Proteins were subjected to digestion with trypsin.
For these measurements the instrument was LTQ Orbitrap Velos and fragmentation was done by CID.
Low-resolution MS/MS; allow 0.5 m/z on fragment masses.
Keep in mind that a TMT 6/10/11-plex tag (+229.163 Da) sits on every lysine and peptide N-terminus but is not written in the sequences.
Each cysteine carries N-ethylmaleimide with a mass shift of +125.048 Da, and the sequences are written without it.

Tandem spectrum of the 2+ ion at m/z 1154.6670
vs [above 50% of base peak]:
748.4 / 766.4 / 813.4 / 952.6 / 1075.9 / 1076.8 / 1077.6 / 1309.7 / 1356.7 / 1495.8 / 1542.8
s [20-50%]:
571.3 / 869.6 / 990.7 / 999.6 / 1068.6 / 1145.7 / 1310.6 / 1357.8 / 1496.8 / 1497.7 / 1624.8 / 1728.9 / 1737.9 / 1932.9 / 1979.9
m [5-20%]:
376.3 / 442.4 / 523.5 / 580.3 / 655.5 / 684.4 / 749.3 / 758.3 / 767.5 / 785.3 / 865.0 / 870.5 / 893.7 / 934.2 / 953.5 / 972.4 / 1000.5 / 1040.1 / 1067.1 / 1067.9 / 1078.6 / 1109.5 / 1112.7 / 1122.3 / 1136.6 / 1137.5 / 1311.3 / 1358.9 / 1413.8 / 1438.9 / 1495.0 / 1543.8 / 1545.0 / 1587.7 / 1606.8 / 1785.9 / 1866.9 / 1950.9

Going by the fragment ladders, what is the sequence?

Given a precursor m/z of 1154.6670 and a charge of 2+, the neutral mass equals 2307.319 Da.

y series, C-terminal end first, starting from the mass of water plus a proton (19.018):
y1 376.3: +357.3 = K(+229.16)
y2 523.5: +147.2 = F
y3 580.3: +56.8 = G
y4 766.4: +186.1 = W
y? 952.6: +186.2 = a mass that would fit W, or A + D, or E + G, or S + V
y? 1309.7: +357.1 = K(+229.16)
y? 1495.8: +186.1 = a mass that would fit W, or A + D, or E + G, or S + V
y? 1624.8: +129.0 = E
y? 1737.9: +113.1 = L/I
y? 1866.9: +129.0 = E
y? 1979.9: +113.0 = L/I
What remains between the final y ion and the whole peptide (MH+)? 328.4 = V with the terminal +229.16

Start at 1.007 (a proton) and follow the b series from the N-terminus:
b2 442.4: +441.4 = a mass that would fit D + P, or L/I + V, after taking off the terminal +229.16
b3 571.3: +128.9 = E
b4 684.4: +113.1 = L/I
b5 813.4: +129.0 = E
b6 870.5: +57.1 = G
b7 999.6: +129.1 = E
b8 1356.7: +357.1 = K(+229.16)
b9 1413.8: +57.1 = G
b10 1542.8: +129.0 = E
b11 1728.9: +186.1 = W
b12 1785.9: +57.0 = G
b13 1932.9: +147.0 = F
Remainder from the last b ion to MH+ minus water: 357.4 = K(+229.16)

Match: VLELEGEKGEWGFK, calculated mass 2307.308 Da. These steps cannot tell L from I.

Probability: 99%
Explained peaks: {"y_1": 376.3, "b_2": 442.4, "y_2": 523.5, "b_3": 571.3, "y_3": 580.3, "y_7++": 655.5, "b_4": 684.4, "y_9++ or y_4-H2O": 748.4, "y_4": 766.4, "y_4 iso1": 767.5, "b_5": 813.4, "b_11++": 865.0, "y_11++": 869.6, "b_6": 870.5, "y_12++": 934.2, "y_6": 952.6, "y_6 iso1": 953.5, "y_13++": 990.7, "b_7": 999.6, "b_7 iso1": 1000.5, "parent-H2O++": 1145.7, "y_7": 1309.7, "y_7 iso1": 1310.6, "b_8": 1356.7, "b_8 iso1": 1357.8, "b_9": 1413.8, "y_9": 1495.8, "y_9 iso1": 1496.8, "b_10": 1542.8, "b_10 iso1": 1543.8, "y_10-H2O": 1606.8, "y_10": 1624.8, "b_11": 1728.9, "y_11": 1737.9, "b_12": 1785.9, "y_12": 1866.9, "b_13": 1932.9, "y_13": 1979.9}